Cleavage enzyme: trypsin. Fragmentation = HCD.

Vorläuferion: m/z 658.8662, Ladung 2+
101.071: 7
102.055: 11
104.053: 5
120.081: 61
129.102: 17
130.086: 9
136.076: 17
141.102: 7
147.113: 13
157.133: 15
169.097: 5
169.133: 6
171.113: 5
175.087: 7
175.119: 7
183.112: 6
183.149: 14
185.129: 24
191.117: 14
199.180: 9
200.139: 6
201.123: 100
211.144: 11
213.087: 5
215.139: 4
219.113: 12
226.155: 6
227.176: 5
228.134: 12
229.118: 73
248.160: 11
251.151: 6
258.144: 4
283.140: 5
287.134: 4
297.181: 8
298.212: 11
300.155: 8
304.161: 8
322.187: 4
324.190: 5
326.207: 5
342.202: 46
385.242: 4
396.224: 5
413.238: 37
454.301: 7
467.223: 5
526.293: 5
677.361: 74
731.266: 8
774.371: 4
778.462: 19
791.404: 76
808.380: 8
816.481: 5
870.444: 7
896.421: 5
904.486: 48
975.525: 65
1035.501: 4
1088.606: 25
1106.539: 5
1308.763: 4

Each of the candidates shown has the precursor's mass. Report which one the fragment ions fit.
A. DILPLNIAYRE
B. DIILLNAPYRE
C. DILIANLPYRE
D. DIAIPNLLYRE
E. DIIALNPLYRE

E, which is DIIALNPLYRE.

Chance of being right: 99%
Ions assigned: {"y2": 304.16, "y3": 467.22, "y5": 677.36, "y6": 791.40, "y7": 904.49, "y8": 975.53, "y9": 1088.61, "b2": 229.12, "b3": 342.20, "b4": 413.24, "y2-NH3": 287.13, "y6-NH3": 774.37, "b3-H2O": 324.19, "a2": 201.12, "a4": 385.24, "internal IA-CO": 157.13, "internal PL-CO": 183.15, "internal IA": 185.13, "internal II-CO": 199.18, "internal LN-CO": 200.14, "internal PL": 211.14, "internal II": 227.18, "internal LN": 228.13, "internal IIA": 298.21, "internal ALNP": 396.22, "immonium E": 102.06, "immonium Y": 136.08}